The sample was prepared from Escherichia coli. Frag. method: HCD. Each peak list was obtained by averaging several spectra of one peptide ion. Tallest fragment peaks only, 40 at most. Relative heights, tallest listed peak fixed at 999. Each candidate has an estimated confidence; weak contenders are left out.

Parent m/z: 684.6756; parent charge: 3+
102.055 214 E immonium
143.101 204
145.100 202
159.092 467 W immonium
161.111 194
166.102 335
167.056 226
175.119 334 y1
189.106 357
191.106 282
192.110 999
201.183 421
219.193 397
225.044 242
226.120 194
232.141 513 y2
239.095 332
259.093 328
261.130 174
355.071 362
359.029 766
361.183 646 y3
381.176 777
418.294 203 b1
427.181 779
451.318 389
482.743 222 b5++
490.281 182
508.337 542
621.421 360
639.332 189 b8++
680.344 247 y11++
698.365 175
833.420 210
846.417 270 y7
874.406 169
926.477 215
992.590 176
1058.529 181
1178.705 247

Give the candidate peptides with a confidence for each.
(+304.21)-LC(+57.02)DRDIEAWLDEGR (99%)

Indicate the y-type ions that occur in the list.
y1, y2, y3, y7 and y11.